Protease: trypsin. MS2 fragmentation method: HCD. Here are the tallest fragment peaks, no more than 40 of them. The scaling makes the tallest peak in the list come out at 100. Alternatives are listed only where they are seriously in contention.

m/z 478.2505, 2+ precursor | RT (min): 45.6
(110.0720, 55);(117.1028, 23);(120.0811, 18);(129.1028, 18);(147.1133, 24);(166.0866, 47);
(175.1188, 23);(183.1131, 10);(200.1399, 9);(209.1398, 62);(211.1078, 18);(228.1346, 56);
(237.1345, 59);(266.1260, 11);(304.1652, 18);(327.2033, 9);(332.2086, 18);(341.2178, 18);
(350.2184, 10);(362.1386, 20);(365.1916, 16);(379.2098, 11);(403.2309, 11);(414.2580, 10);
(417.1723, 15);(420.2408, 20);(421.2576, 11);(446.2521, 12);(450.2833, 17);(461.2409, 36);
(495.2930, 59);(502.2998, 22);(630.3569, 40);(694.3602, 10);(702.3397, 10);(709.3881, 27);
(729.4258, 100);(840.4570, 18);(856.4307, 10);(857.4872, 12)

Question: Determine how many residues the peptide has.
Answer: Residues: 9.

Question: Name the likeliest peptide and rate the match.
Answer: VM[Oxidation]DVPGPPK 0.99

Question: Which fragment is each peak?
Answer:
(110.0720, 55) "unassigned";(117.1028, 23) "unassigned";(120.0811, 18) "unassigned";(129.1028, 18) "y1-18";(147.1133, 24) "y1";(166.0866, 47) "unassigned";
(175.1188, 23) "unassigned";(183.1131, 10) "b2-64";(200.1399, 9) "unassigned";(209.1398, 62) "unassigned";(211.1078, 18) "unassigned";(228.1346, 56) "unassigned";
(237.1345, 59) "unassigned";(266.1260, 11) "unassigned";(304.1652, 18) "unassigned";(327.2033, 9) "unassigned";(332.2086, 18) "unassigned";(341.2178, 18) "y3";
(350.2184, 10) "unassigned";(362.1386, 20) "b3";(365.1916, 16) "unassigned";(379.2098, 11) "unassigned";(403.2309, 11) "unassigned";(414.2580, 10) "unassigned";
(417.1723, 15) "unassigned";(420.2408, 20) "unassigned";(421.2576, 11) "unassigned";(446.2521, 12) "parent-64(2+)";(450.2833, 17) "unassigned";(461.2409, 36) "unassigned";
(495.2930, 59) "y5";(502.2998, 22) "unassigned";(630.3569, 40) "unassigned";(694.3602, 10) "unassigned";(702.3397, 10) "unassigned";(709.3881, 27) "y7";
(729.4258, 100) "unassigned";(840.4570, 18) "unassigned";(856.4307, 10) "y8";(857.4872, 12) "unassigned"

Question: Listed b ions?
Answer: b3.